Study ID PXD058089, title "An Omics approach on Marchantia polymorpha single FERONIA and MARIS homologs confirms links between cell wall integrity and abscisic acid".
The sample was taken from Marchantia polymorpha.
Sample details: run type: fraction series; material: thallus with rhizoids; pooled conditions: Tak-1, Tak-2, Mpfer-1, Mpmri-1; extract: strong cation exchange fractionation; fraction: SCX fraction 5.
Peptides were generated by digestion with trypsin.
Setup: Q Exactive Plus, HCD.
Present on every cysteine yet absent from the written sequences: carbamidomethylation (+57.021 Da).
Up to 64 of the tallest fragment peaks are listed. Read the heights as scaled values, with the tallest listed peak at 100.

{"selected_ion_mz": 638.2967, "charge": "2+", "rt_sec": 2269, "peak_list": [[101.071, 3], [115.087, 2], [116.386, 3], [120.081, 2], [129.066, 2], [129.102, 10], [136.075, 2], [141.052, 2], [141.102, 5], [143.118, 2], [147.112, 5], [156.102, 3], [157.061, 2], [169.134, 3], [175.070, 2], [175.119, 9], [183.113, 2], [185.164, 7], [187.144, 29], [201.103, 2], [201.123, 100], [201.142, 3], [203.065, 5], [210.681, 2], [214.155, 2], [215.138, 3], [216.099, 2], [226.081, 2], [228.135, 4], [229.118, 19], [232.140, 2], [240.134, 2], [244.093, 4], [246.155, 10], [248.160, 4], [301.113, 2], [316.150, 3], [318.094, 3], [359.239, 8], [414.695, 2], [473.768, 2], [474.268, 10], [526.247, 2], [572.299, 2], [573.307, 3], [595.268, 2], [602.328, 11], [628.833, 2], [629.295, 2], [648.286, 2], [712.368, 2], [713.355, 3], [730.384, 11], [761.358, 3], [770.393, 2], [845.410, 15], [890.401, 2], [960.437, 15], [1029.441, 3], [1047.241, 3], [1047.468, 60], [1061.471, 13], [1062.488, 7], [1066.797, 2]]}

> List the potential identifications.
1) DISDDQQDIAR (confident, 99%)

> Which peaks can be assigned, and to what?
101.071: immonium Q | 175.070: internal SD-CO | 175.119: y1+ | 201.123: a2+ | 203.065: internal SD | 216.099: internal DQ-CO | 229.118: b2+ | 244.093: internal DQ | 246.155: y2+ | 316.150: b3+ | 318.094: internal SDD | 359.239: y3+ | 414.695: y7-NH3++ | 474.268: y4+ | 602.328: y5+ | 629.295: prec-H2O++ | 712.368: y6-H2O+ | 713.355: y6-NH3+ | 730.384: y6+ | 845.410: y7+ | 960.437: y8+ | 1047.468: y9+

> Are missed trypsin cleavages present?
Zero.

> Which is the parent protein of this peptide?
Ribulose bisphosphate carboxylase/oxygenase activase, chloroplastic (AXG93_3242s1460, A0A176WIP6), residues 77 to 87 (not unique: other genes encoding it, 1).

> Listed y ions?
y1, y2, y3, y4, y5, y6, y7, y8 and y9.